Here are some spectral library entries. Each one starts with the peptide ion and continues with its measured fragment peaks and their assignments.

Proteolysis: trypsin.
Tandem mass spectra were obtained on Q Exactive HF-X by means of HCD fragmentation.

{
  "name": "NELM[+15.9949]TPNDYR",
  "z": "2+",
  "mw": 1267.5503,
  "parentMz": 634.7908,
  "mz": [102.057, 110.073, 120.082, 129.104, 130.088, 136.077, 139.023, 147.114, 157.063, 166.056, 171.078, 173.131, 175.121, 180.104, 181.063, 185.058, 197.131, 198.090, 199.075, 201.126, 214.158, 215.141, 216.101, 217.837, 226.086, 227.069, 229.121, 242.154, 243.137, 244.096, 249.093, 258.146, 261.131, 275.109, 276.172, 293.164, 300.937, 308.161, 321.159, 322.143, 327.136, 329.187, 332.661, 338.187, 339.183, 340.153, 357.181, 362.178, 372.164, 373.214, 374.178, 385.037, 385.094, 387.089, 400.159, 405.222, 418.115, 418.171, 447.697, 453.215, 481.246, 504.223, 504.741, 513.245, 527.329, 550.761, 551.254, 561.291, 567.258, 573.757, 587.252, 593.788, 616.309, 617.282, 625.321, 625.817, 626.310, 647.286, 664.314, 721.333, 747.350, 762.385, 765.363, 807.433, 829.353, 830.371, 848.399, 863.434, 864.424, 883.449, 894.384, 895.371, 912.400, 928.420, 961.486, 992.490, 993.472, 1007.464, 1025.488, 1164.508],
  "intensity": [12, 4, 10, 59, 5, 10, 6, 15, 4, 4, 5, 5, 18, 15, 6, 6, 5, 4, 12, 4, 4, 5, 49, 4, 21, 4, 5, 4, 4, 94, 8, 4, 17, 3, 9, 5, 9, 3, 6, 4, 3, 4, 5, 96, 8, 10, 54, 9, 6, 4, 7, 4, 71, 8, 7, 4, 5, 4, 9, 4, 4, 17, 4, 6, 11, 3, 4, 6, 5, 4, 5, 3, 6, 6, 5, 7, 4, 4, 100, 8, 8, 4, 78, 4, 7, 5, 33, 8, 5, 7, 8, 5, 59, 7, 21, 10, 11, 4, 35, 6],
  "assignment": ["immonium E", "", "", "", "", "immonium Y", "", "", "", "", "", "", "y1", "", "", "", "", "", "", "", "", "internal EL-28", "a2", "", "b2-18", "b2-17", "", "", "internal EL", "b2", "internal M[+15.9949]T", "", "internal LM[+15.9949]", "", "", "", "", "", "y2-17", "", "internal PND", "a3", "y5^2", "y2", "", "b3-17", "b3", "internal LM[+15.9949]T", "", "", "y6-18^2", "", "", "", "", "", "", "", "y7-18^2", "y3", "y8-64^2", "b4", "", "y8^2", "", "", "", "", "y4", "", "b5-18", "", "", "", "", "", "", "y5-17", "y5", "", "y6-18", "", "y6", "", "", "", "y7-64", "", "", "", "y7-18", "y7-17", "y7", "", "y8-64", "", "", "", "y8", ""]
}
P(correct): 0.99

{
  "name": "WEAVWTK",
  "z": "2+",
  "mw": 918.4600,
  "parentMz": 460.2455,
  "mz": [110.073, 120.083, 129.104, 130.067, 130.088, 132.083, 133.088, 136.078, 142.067, 143.120, 147.115, 159.081, 159.094, 159.117, 160.078, 161.094, 170.062, 171.115, 171.151, 173.131, 175.121, 177.114, 185.168, 187.089, 187.110, 189.090, 197.131, 199.110, 199.183, 201.092, 201.126, 204.137, 216.105, 225.105, 227.106, 230.153, 243.116, 244.169, 248.164, 253.100, 260.143, 260.200, 270.127, 271.110, 282.149, 286.154, 288.138, 296.173, 297.175, 299.106, 299.144, 300.146, 301.149, 312.187, 316.133, 324.139, 328.142, 329.145, 342.150, 352.134, 357.195, 370.144, 373.213, 374.247, 387.167, 416.231, 417.224, 428.728, 434.247, 437.733, 440.232, 441.223, 442.725, 443.229, 451.235, 451.733, 458.244, 463.745, 468.231, 469.208, 486.240, 486.310, 520.286, 533.316, 556.297, 582.278, 586.339, 604.354, 627.296, 645.402, 655.372, 695.364, 715.388, 720.347, 721.359, 733.398, 742.401, 773.392, 803.382, 824.408],
  "intensity": [5, 7, 21, 39, 13, 29, 31, 33, 2, 6, 26, 3, 100, 2, 3, 3, 93, 3, 2, 27, 8, 6, 3, 4, 3, 3, 2, 7, 2, 4, 10, 6, 28, 9, 8, 7, 4, 6, 32, 5, 2, 8, 2, 8, 2, 2, 16, 4, 6, 14, 11, 24, 31, 2, 11, 2, 3, 5, 2, 2, 3, 4, 5, 3, 4, 3, 3, 5, 29, 3, 2, 2, 2, 2, 3, 8, 4, 2, 2, 3, 3, 2, 3, 11, 7, 6, 2, 38, 2, 3, 5, 11, 15, 14, 4, 35, 2, 3, 3, 9],
  "assignment": ["", "", "y1-18", "", "y1-17", "", "", "", "", "", "y1", "", "immonium W", "", "", "", "", "", "", "", "", "", "", "", "", "", "", "", "", "", "", "", "", "", "", "y2-18", "", "", "y2", "", "", "", "", "", "", "", "a2", "", "", "", "", "", "", "", "b2", "", "", "", "", "", "internal AVW", "", "", "", "b3", "y3-18", "y3-17", "", "y3", "", "", "", "", "", "prec-18^2", "prec-17^2", "a4", "", "b4-18", "", "b4", "", "", "y4", "", "", "y5-18", "y5", "", "", "", "", "y6-18", "", "", "y6", "", "", "", ""]
}
P(correct): 0.99

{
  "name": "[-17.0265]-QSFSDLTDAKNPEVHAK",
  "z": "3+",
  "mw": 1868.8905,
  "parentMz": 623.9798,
  "mz": [110.073, 111.046, 120.083, 129.068, 129.104, 130.088, 133.088, 136.078, 147.115, 159.079, 171.079, 183.115, 185.131, 185.167, 187.074, 199.075, 199.183, 200.142, 201.127, 207.116, 209.108, 213.127, 215.142, 218.153, 226.122, 229.122, 230.153, 235.111, 240.102, 240.137, 243.125, 244.132, 246.185, 258.148, 260.200, 267.120, 276.171, 300.138, 318.149, 326.139, 328.133, 330.171, 332.128, 339.208, 340.137, 340.694, 344.149, 346.144, 347.128, 350.139, 355.213, 405.181, 413.190, 415.166, 433.176, 454.284, 457.232, 461.765, 463.236, 497.286, 530.191, 530.807, 534.276, 548.206, 554.799, 558.369, 583.325, 596.812, 605.324, 607.276, 614.837, 644.351, 653.358, 654.332, 661.865, 678.313, 680.382, 705.441, 710.369, 710.872, 716.437, 719.380, 753.890, 754.387, 762.384, 762.896, 777.399, 791.401, 794.426, 817.480, 834.483, 845.409, 891.437, 922.526, 990.505, 993.561, 1001.492, 1019.508, 1091.555, 1108.584],
  "intensity": [9, 3, 100, 2, 48, 6, 9, 6, 16, 3, 3, 2, 3, 3, 4, 4, 5, 7, 8, 12, 2, 4, 3, 7, 4, 5, 4, 5, 3, 7, 3, 5, 15, 5, 4, 13, 3, 8, 4, 3, 7, 3, 3, 4, 5, 8, 3, 10, 7, 4, 11, 3, 4, 5, 5, 6, 2, 4, 2, 8, 7, 4, 5, 5, 6, 3, 3, 3, 19, 4, 3, 2, 3, 3, 15, 11, 26, 5, 3, 4, 2, 17, 4, 6, 3, 23, 2, 5, 14, 6, 11, 2, 8, 4, 12, 3, 6, 7, 6, 3],
  "assignment": ["immonium H", "", "immonium F", "", "y1-18", "y1-17", "", "", "y1", "internal DA-28", "a2", "", "", "", "internal DA", "b2", "", "y2-18", "y2-17", "internal SF-28", "internal HA", "", "internal LT", "y2", "", "", "", "internal SF", "", "", "", "", "", "", "", "", "", "", "a3", "", "b3-18", "internal DLT", "internal FSD-18", "", "", "y6^2", "", "b3", "", "internal FSD", "y3", "a4", "", "b4-18", "b4", "y4", "", "y8^2", "internal PEVH", "y9^2", "b5-18", "", "internal PEVHA", "b5", "y10^2", "", "y5", "y11-17^2", "y11^2", "", "", "", "y12-17^2", "", "y12^2", "", "y6", "", "y13-18^2", "y13-17^2", "", "y13^2", "y14-18^2", "y14-17^2", "", "y14^2", "y7-17", "", "y7", "", "", "", "", "y8", "", "y9", "", "", "y10-17", "y10"]
}
P(correct): 0.99